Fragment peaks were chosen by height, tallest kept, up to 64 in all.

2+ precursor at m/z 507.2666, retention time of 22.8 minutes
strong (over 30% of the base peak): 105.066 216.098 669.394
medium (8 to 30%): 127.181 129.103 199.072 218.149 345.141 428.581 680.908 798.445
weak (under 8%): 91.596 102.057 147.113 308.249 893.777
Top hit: SQEPPKEAK (0.99)
Molecular formula: C43H72N12O16
Precursor mass error: -0.3 ppm
Explained intensity: 72%
Taxon: Pseudomonas putida
Order not shown by the fragments: S1-Q2, P4-E7
Assignments:
669.394 → y6+
216.098 → b2+
345.141 → b3+
129.103 → y1-H2O+
218.149 → y2+
199.072 → b2-NH3+
102.057 → imm E
147.113 → y1+

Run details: Source organism: Pseudomonas putida KT2440. enzyme=trypsin. Tandem mass spectra were obtained on LTQ Orbitrap XL.